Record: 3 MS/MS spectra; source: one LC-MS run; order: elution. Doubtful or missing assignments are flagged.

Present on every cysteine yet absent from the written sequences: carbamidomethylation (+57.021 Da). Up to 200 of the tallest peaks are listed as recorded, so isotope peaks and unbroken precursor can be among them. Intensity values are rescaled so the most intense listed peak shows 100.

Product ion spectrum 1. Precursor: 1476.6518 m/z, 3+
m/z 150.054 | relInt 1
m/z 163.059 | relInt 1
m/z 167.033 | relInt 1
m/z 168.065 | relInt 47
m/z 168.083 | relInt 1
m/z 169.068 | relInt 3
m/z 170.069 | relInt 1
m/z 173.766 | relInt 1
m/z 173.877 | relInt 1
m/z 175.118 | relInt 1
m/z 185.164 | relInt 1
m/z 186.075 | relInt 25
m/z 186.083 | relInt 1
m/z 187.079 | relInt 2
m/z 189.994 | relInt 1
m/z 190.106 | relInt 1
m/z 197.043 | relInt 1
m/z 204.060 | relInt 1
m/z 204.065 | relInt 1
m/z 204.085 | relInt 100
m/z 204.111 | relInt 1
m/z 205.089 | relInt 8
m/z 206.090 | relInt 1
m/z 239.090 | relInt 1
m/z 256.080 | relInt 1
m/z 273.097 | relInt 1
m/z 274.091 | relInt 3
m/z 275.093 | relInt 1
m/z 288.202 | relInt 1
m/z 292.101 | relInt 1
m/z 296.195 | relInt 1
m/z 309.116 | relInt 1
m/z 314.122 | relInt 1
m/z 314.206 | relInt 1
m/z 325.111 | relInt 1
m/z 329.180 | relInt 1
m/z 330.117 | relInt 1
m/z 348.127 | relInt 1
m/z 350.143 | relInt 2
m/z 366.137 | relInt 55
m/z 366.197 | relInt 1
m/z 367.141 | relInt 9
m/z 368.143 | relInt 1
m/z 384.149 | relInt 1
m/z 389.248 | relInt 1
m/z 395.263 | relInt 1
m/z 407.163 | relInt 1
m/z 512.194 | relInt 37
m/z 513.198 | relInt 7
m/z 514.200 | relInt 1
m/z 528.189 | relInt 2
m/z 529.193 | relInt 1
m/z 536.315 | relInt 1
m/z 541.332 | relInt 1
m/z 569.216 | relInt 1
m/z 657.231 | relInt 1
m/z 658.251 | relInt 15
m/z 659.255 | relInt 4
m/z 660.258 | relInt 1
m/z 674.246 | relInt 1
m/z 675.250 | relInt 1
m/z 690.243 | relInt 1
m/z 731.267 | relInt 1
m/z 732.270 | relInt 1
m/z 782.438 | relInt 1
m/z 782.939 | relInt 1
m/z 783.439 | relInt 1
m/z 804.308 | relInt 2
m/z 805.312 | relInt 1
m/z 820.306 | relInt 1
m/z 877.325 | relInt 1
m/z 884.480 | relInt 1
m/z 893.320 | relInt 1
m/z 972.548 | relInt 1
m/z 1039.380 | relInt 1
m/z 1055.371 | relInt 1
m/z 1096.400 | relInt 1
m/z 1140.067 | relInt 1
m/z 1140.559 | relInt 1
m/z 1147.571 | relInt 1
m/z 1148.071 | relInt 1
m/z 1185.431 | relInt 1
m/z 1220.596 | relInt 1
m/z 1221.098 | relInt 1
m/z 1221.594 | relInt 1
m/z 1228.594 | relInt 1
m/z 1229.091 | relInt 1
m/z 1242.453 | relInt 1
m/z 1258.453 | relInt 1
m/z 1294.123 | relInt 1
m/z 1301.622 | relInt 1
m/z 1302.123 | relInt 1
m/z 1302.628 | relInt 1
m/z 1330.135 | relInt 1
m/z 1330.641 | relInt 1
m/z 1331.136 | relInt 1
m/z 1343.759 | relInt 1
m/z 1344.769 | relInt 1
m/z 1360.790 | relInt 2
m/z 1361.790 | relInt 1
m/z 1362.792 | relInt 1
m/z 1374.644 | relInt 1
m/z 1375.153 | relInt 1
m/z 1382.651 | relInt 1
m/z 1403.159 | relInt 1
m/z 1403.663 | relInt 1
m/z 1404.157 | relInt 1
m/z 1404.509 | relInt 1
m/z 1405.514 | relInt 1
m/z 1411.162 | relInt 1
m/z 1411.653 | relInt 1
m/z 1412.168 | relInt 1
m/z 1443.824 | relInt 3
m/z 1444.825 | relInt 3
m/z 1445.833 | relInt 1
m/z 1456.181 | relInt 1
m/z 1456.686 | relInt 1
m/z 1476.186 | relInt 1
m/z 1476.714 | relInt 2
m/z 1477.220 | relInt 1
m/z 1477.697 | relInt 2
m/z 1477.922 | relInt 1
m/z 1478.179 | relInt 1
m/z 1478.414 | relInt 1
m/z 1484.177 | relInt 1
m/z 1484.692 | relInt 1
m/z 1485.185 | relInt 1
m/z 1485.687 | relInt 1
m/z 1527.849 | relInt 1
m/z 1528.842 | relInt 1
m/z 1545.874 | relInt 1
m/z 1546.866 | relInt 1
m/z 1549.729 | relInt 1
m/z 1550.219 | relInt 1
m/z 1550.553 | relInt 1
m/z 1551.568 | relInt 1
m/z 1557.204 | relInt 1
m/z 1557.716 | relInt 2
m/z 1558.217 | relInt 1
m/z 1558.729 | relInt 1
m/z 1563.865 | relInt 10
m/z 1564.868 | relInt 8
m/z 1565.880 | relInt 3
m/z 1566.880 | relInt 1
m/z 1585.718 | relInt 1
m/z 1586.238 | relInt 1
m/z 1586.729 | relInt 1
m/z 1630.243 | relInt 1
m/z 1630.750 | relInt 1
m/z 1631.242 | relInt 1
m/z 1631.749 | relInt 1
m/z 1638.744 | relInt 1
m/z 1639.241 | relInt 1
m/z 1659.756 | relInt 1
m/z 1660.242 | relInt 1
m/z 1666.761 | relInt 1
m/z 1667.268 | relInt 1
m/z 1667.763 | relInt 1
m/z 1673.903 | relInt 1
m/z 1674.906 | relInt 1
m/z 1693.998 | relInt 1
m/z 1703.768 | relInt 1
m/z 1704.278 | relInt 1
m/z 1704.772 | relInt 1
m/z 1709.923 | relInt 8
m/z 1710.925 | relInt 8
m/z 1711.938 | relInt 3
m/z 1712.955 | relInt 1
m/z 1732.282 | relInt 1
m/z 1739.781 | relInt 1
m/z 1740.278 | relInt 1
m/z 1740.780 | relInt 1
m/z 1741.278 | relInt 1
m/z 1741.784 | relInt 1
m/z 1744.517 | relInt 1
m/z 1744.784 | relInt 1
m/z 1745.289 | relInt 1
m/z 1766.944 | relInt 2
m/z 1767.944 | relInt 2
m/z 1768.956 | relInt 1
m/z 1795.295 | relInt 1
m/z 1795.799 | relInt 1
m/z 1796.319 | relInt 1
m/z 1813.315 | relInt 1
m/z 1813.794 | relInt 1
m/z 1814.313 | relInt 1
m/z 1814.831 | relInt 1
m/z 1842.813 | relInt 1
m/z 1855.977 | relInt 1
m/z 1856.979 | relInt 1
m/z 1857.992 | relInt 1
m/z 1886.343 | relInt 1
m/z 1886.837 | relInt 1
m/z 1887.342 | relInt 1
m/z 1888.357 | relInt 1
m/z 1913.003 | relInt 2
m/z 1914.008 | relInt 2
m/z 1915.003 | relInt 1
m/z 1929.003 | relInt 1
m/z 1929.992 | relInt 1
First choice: no peptide assigned

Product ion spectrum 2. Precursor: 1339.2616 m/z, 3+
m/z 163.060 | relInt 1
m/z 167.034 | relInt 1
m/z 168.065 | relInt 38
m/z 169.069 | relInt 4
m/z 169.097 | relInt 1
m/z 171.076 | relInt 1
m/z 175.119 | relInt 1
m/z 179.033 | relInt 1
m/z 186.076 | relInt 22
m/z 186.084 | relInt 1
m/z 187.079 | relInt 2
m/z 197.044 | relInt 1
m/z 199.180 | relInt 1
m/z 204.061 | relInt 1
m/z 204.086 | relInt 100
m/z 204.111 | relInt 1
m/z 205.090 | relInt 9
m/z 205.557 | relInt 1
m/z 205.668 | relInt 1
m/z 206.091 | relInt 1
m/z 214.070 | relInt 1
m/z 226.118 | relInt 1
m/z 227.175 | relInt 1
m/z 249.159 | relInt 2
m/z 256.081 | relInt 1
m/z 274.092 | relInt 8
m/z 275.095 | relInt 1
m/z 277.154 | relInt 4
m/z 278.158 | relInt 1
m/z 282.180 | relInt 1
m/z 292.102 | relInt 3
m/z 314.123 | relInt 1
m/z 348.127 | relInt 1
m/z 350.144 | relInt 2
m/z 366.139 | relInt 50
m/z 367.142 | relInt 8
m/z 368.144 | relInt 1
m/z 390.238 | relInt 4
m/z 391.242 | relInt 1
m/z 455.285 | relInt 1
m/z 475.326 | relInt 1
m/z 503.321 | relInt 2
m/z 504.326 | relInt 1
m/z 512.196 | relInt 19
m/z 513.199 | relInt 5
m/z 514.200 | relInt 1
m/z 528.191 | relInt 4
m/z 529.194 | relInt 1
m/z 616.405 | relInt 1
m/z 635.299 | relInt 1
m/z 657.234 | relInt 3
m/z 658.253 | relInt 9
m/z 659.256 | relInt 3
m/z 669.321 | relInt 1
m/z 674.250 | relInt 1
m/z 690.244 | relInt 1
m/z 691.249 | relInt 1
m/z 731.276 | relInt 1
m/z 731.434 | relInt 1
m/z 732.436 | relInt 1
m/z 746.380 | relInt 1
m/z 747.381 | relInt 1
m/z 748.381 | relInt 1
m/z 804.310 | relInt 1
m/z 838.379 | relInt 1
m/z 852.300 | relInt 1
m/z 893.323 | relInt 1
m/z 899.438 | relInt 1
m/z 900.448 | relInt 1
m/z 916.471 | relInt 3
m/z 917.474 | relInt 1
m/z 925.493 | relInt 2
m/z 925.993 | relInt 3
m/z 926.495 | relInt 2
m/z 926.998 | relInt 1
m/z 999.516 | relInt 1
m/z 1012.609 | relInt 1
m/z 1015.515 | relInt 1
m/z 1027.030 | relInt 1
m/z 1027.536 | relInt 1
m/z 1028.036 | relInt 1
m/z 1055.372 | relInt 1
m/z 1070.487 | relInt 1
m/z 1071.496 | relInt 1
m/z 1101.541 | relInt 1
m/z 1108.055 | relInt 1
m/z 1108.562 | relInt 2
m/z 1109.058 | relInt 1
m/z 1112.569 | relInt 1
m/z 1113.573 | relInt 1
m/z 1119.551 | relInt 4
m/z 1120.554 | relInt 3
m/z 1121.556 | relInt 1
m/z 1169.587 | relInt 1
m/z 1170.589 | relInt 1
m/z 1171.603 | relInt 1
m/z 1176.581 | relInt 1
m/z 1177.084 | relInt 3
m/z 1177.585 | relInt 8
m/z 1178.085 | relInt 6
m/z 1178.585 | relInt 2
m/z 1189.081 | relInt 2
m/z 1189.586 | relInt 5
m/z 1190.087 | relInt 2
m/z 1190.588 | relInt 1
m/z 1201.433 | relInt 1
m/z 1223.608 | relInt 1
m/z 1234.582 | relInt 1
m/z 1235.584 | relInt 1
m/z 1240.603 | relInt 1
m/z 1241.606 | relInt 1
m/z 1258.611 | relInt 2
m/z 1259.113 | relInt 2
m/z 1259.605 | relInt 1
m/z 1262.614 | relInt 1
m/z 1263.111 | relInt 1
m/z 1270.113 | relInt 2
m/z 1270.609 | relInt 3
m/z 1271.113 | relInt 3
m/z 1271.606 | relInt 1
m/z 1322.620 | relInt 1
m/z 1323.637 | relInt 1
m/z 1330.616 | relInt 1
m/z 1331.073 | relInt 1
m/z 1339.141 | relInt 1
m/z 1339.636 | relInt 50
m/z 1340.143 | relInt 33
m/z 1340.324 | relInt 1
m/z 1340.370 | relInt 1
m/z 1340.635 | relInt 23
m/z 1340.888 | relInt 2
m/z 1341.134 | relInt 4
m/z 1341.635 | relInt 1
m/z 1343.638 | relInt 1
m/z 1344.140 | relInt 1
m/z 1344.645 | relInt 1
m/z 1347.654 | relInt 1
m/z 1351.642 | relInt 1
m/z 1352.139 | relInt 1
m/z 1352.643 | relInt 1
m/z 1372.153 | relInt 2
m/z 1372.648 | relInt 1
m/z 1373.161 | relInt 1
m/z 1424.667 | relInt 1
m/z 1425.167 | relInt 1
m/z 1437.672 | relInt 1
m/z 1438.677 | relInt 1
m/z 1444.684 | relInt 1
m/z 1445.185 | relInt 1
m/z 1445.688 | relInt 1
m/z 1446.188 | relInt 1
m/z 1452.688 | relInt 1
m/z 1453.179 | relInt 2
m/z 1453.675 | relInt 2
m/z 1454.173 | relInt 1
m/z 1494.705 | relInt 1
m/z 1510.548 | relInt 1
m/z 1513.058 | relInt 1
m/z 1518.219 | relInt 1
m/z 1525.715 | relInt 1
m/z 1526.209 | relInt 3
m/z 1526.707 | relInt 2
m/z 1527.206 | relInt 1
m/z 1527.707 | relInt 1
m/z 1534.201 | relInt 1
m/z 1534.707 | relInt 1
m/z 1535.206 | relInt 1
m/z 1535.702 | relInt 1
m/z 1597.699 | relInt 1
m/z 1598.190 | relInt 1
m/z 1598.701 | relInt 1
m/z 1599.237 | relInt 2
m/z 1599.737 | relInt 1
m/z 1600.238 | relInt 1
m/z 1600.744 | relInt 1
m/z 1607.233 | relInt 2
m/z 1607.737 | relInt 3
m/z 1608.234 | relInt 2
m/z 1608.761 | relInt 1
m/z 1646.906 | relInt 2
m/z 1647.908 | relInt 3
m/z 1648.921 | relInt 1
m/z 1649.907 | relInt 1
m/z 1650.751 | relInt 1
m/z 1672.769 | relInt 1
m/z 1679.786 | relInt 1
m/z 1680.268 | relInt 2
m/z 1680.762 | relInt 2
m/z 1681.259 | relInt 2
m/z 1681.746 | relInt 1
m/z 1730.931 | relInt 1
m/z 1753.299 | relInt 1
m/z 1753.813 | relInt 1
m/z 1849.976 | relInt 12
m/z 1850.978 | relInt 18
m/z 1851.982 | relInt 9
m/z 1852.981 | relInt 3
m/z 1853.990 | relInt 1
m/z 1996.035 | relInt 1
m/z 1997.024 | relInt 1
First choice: YIIILDPAISGNETK plus an N-glycan near 2368 Da; its composition is open, taking the precursor as the M+1 isotope peak
P(correct): 0.90
Identified fragments: HexNAc (204.09), HexHexNAc (366.14), HexNAc-2H2O (168.07), HexNAc-H2O (186.08), HexHexNAcFuc (512.20), Y1 isotope (1850.98), Y1 (1849.98), Y1 2nd isotope (1851.98), HexNAc isotope (205.09), NeuAc-H2O (274.09), HexHexNAc isotope (367.14), HexHexNAcFuc isotope (513.20), Y4^2+ isotope (1189.59), b3 (390.24), b2 (277.15), Hex2HexNAc (528.19), HexNAc-2H2O isotope (169.07), NeuAc (292.10), Y1 3rd isotope (1852.98), y9 (916.47), Y5^2+ isotope (1270.61), Y0 isotope (1647.91), Y1^2+ isotope (925.99), Y5^2+ 2nd isotope (1271.11), HexHexNAcNeuAc (657.23), Y4^2+ 2nd isotope (1190.09), a2 (249.16), b4 (503.32), Y0 (1646.91), Y1^2+ (925.49), HexNAc-H2O isotope (187.08), Y4^2+ (1189.08), Y1^2+ 2nd isotope (926.50), Y5^2+ (1270.11), b6 (731.43), HexHexNAc 2nd isotope (368.14), y9 isotope (917.47), Y0 2nd isotope (1648.92), b3 isotope (391.24), y9-NH3 (899.44), HexNAc 2nd isotope (206.09), y6 (635.30), internal II (227.18), Y5^2+ 3rd isotope (1271.61), HexHexNAcFuc 2nd isotope (514.20), Y4^2+ 3rd isotope (1190.59), Hex2HexNAc isotope (529.19), NeuAc-H2O isotope (275.10), internal II-CO (199.18), b2 isotope (278.16), y9-NH3 isotope (900.45), internal PA (169.10), Y1^2+ 3rd isotope (927.00), b6 isotope (732.44), a4 (475.33), internal IILD (455.29), b4 isotope (504.33), internal PAI (282.18)

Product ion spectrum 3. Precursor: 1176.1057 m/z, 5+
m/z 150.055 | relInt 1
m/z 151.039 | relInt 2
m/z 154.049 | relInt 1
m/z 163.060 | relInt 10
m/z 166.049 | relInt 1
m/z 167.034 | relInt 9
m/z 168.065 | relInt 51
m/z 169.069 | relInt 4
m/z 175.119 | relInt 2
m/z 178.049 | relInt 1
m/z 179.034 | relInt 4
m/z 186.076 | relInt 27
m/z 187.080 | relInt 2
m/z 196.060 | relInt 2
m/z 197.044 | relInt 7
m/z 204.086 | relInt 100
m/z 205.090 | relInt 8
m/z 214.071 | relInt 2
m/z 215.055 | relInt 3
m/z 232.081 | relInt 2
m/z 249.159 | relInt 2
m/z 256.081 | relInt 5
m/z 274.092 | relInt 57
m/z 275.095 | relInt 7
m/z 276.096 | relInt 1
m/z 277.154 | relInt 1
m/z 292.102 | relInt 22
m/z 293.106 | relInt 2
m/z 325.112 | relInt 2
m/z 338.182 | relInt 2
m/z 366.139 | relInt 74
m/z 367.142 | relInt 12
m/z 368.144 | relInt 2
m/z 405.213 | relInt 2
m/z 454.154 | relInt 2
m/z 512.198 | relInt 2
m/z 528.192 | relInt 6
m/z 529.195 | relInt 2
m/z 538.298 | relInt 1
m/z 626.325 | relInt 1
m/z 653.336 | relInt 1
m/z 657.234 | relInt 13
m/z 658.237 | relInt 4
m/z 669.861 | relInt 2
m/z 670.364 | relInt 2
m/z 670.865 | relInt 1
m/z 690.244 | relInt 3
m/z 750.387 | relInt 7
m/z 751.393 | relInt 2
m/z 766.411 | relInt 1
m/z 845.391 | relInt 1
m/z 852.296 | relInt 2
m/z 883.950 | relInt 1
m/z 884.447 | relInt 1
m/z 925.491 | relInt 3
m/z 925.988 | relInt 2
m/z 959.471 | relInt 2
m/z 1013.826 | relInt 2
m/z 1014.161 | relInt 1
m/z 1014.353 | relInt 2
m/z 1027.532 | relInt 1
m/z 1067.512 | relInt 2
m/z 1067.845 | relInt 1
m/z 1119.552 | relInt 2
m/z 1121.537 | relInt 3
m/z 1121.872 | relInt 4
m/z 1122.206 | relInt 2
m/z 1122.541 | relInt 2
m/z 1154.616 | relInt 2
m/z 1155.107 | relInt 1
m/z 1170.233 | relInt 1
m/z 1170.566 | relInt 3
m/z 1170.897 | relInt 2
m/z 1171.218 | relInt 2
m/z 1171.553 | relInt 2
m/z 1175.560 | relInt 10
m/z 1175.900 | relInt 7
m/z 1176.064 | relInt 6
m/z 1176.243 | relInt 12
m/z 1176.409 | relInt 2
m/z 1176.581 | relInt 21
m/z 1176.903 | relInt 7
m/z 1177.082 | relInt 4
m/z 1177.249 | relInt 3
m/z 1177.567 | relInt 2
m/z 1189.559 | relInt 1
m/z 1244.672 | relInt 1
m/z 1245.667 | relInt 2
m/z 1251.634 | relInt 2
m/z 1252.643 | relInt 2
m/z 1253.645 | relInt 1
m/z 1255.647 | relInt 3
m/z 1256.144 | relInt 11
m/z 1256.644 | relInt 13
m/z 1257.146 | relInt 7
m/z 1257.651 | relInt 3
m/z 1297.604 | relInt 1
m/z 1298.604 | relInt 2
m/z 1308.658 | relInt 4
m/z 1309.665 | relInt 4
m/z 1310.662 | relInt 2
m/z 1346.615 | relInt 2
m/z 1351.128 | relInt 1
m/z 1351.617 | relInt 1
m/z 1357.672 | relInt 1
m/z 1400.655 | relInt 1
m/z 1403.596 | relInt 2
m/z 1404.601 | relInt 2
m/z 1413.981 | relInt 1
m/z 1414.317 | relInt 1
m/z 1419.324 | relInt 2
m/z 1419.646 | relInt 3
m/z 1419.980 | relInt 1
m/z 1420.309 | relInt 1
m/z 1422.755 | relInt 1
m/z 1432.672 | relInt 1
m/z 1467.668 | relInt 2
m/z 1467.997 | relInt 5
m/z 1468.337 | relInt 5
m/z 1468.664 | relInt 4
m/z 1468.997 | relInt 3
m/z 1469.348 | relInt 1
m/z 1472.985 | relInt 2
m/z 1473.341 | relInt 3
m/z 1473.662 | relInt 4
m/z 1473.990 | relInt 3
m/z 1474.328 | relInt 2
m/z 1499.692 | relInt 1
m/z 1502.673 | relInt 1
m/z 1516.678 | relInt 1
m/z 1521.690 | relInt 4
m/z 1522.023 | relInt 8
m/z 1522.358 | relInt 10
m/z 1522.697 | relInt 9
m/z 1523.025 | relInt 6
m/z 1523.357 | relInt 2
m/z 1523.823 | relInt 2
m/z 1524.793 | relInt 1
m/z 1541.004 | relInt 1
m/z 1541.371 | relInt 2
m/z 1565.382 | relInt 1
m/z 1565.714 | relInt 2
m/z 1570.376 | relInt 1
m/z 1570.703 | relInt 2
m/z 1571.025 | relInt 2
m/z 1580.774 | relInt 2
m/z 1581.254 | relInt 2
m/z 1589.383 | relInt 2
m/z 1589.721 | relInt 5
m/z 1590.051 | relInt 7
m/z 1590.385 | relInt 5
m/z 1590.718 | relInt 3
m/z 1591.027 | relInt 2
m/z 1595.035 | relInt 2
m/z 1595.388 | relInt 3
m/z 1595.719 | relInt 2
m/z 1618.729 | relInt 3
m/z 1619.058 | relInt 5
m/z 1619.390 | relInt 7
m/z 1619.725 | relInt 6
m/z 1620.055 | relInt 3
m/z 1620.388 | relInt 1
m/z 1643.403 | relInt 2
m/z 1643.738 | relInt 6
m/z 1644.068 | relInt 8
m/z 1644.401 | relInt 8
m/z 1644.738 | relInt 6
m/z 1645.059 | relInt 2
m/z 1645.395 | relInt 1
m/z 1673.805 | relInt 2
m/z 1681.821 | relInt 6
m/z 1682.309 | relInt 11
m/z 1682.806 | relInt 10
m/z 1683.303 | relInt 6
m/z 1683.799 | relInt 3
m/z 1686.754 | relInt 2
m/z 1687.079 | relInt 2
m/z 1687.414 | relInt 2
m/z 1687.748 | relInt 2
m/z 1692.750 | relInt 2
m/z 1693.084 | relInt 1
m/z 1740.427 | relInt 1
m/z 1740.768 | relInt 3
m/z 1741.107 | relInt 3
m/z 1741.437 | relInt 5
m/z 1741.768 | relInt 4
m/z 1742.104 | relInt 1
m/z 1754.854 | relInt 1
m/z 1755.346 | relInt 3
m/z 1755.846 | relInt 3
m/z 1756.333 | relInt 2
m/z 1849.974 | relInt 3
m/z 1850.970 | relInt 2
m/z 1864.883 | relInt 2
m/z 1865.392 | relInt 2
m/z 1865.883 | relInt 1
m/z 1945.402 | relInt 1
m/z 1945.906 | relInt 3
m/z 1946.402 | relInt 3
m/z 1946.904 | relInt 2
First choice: YIQVVYLHNNN[Glycan:HexNAc5Hex6Fuc1NeuAc2]ISVVGSSDFCPPGHNTK with an M+1 precursor
P(correct): 0.90
Calculated monoisotopic mass: 5874.4869 Da | Matched intensity: 50% | Stretches of unproven order: Y1-I2, V4-Y6, L7-V14, G16-C21, P23-K28
Identified fragments: HexNAc (204.09), HexHexNAc (366.14), NeuAc-H2O (274.09), HexNAc-2H2O (168.07), HexNAc-H2O (186.08), NeuAc (292.10), HexHexNAcNeuAc (657.23), HexHexNAc isotope (367.14), Y1^2+ isotope (1682.31), Y1^2+ 2nd isotope (1682.81), HexNAc isotope (205.09), p^5+ (1175.90), NeuAc-H2O isotope (275.10), y7 (750.39), Hex2HexNAc (528.19), Y1^2+ 3rd isotope (1683.30), Y1^2+ (1681.82), HexNAc-2H2O isotope (169.07), Y1^3+ isotope (1121.87), HexHexNAcNeuAc isotope (658.24), Y1+Fuc^3+ isotope (1170.57), Y4^2+ 2nd isotope (1946.40), Y4^2+ isotope (1945.91), Y1^3+ (1121.54), NeuAc isotope (293.11), Y1+Fuc^3+ 2nd isotope (1170.90), y7 isotope (751.39), Y1^3+ 2nd isotope (1122.21), HexHexNAc 2nd isotope (368.14), Y1^3+ 3rd isotope (1122.54), HexNAc-H2O isotope (187.08), y13 (1403.60), b3 (405.21), Y4^2+ 3rd isotope (1946.90), HexHexNAcFuc (512.20), a2 (249.16), y13 isotope (1404.60), Hex2HexNAc isotope (529.20), y6 (653.34), b2 (277.15), b6 (766.41), Y1+Fuc^3+ (1170.23), Y4^2+ (1945.40), y14 (1502.67), NeuAc-H2O 2nd isotope (276.10)

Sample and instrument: Proteins digested either in solution (ISD) or by protein aggregation capture (PAC); optional plasma pretreatments coded SMSC and RPR; LC-MS/MS proteomics. Enzyme: trypsin. Fragmented by HCD.